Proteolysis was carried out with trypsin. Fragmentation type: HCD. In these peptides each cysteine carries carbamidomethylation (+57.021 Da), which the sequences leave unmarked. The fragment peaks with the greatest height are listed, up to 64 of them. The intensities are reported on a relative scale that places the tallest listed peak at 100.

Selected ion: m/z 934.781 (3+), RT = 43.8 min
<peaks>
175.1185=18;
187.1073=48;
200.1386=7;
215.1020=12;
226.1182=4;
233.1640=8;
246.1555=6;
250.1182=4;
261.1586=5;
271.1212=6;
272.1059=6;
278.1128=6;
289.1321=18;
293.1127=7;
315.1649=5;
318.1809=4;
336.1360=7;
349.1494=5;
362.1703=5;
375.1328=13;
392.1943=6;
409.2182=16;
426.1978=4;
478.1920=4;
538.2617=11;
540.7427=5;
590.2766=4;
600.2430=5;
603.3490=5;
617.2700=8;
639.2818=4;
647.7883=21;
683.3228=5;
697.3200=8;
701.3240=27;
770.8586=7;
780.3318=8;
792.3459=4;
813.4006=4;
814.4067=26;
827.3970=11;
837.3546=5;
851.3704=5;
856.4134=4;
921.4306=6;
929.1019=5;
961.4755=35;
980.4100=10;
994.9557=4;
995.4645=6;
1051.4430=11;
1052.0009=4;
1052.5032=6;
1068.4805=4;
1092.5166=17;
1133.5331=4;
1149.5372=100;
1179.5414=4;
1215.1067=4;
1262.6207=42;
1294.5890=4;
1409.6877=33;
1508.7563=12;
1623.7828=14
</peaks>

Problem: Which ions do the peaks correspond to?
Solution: 175.1185 = y1; 246.1555 = y2; 409.2182 = y3; 538.2617 = y4; 701.3240 = y5; 814.4067 = y6; 961.4755 = y7; 1092.5166 = y8; 1149.5372 = y9; 1262.6207 = y10; 1409.6877 = y11; 1508.7563 = y12; 1623.7828 = y13; 215.1020 = b2; 375.1328 = b3; 617.2700 = b5; 780.3318 = b6; 851.3704 = b7; 980.4100 = b8; 1051.4430 = b9; 1179.5414 = b10; 590.2766 = b10^2; 647.7883 = b11^2; 697.3200 = b12^2; 770.8586 = b13^2; 827.3970 = b14^2; 921.4306 = b16^2; 994.9557 = b17^2; 392.1943 = y3-NH3; 600.2430 = b5-NH3; 639.2818 = b11-NH3^2; 187.1073 = a2; 929.1019 = prec-NH3^3; 200.1386 = internal AK; 233.1640 = internal FL-CO; 250.1182 = internal NY-CO; 261.1586 = internal FL; 278.1128 = internal NY; 289.1321 = internal CK; 293.1127 = internal YE; 315.1649 = internal AKD; 318.1809 = internal FLG; 336.1360 = internal GMF; 349.1494 = internal NYA; 362.1703 = internal DVF; 478.1920 = internal NYAE; 995.4645 = b17^2 iso1

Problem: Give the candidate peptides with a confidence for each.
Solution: DVCKNYAEAKDVFLGMFLYEYAR
Confidence: almost certain, 99%
Close rivals: none close